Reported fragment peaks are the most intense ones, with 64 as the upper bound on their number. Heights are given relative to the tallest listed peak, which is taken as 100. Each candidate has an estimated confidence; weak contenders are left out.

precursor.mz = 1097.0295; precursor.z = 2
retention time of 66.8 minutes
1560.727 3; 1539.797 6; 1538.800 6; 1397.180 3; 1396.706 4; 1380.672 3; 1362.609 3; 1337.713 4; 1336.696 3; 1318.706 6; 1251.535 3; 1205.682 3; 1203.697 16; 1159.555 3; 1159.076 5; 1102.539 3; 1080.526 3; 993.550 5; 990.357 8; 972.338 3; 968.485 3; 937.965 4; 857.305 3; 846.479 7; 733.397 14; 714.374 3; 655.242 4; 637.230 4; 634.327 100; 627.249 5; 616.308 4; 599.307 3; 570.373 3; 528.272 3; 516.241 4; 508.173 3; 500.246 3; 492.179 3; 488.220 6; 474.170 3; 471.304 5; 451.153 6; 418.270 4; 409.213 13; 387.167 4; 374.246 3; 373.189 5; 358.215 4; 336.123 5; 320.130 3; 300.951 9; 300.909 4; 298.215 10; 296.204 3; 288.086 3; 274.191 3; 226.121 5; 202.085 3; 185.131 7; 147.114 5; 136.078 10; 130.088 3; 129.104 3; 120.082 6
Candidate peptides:
1. YGDN[Deamidated]GFGYDPLFLVPQFDK | firm, 99%
Modified residues: deamidation on N4 | Theoretical neutral mass: 2192.0102 Da | Mass error: +15.6 ppm | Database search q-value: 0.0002
Identified fragments: 147.114: y1, 409.213: y3, 634.327: y5, 733.397: y6, 846.479: y7, 993.550: y8, 1203.697: y10, 1318.706: y11, 1538.800: y13, 336.123: b3, 451.153: b4, 508.173: b5, 655.242: b6, 990.357: b9, 129.104: y1-H2O, 130.088: y1-NH3, 616.308: y5-H2O, 637.230: b6-H2O, 972.338: b9-H2O, 627.249: a6, 226.121: PQ internal, 288.086: GDN[Deamidated] internal, 320.130: N[Deamidated]GF internal, 358.215: PLF internal, 373.189: PQF internal, 374.246: LFL internal, 471.304: PLFL internal, 488.220: PQFD internal, 570.373: PLFLV internal, 120.082: immonium F, 136.078: immonium Y, 1539.797: y13 isotope

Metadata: Sample details: material: bacterial cells; medium: meat simulation medium; time: exponential growth phase. Digestion protease: trypsin. Fragmentation by HCD; spectra measured on Q Exactive HF-X.